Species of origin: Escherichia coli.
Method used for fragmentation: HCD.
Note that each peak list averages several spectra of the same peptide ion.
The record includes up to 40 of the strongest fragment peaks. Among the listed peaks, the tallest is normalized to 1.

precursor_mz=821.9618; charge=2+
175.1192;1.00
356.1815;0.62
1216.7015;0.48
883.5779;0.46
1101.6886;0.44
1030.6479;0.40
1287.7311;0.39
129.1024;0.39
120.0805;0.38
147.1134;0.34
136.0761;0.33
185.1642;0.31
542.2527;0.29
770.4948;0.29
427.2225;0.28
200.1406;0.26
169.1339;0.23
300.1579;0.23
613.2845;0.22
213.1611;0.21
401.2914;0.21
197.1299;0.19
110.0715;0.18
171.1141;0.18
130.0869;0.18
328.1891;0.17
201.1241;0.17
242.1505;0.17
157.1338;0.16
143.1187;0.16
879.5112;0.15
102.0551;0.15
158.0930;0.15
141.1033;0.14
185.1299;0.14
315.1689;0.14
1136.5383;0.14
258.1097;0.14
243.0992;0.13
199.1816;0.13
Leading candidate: (+27.99)-DVIADAFLQQILLR
Conf.: 99%
Next best: none close
Elemental formula: C75H123N19O22
Share of listed intensity explained: 68%
Cleavages seen: 9 of 13
Protein's organism: Escherichia coli
Order not fixed by the main ion series: D1-V2, Q9-I11
Annotated peaks:
175.1192;1.00 (y1)
356.1815;0.62 (b3)
1216.7015;0.48 (y10)
883.5779;0.46 (y7)
1101.6886;0.44 (y9)
1030.6479;0.40 (y8)
1287.7311;0.39 (y11)
129.1024;0.39 (unknown)
120.0805;0.38 (imm(F))
147.1134;0.34 (unknown)
136.0761;0.33 (unknown)
185.1642;0.31 (int(VI-CO))
542.2527;0.29 (b5)
770.4948;0.29 (y6)
427.2225;0.28 (b4)
200.1406;0.26 (unknown)
169.1339;0.23 (unknown)
300.1579;0.23 (int(IAD))
613.2845;0.22 (b6)
213.1611;0.21 (int(VI))
401.2914;0.21 (y3)
197.1299;0.19 (unknown)
110.0715;0.18 (unknown)
171.1141;0.18 (unknown)
130.0869;0.18 (unknown)
328.1891;0.17 (a3)
201.1241;0.17 (unknown)
242.1505;0.17 (int(LQ))
157.1338;0.16 (int(IA-CO))
143.1187;0.16 (unknown)
879.5112;0.15 (unknown)
102.0551;0.15 (unknown)
158.0930;0.15 (y1-NH3)
141.1033;0.14 (unknown)
185.1299;0.14 (int(IA))
315.1689;0.14 (unknown)
1136.5383;0.14 (unknown)
258.1097;0.14 (int(ADA))
243.0992;0.13 (b2)
199.1816;0.13 (unknown)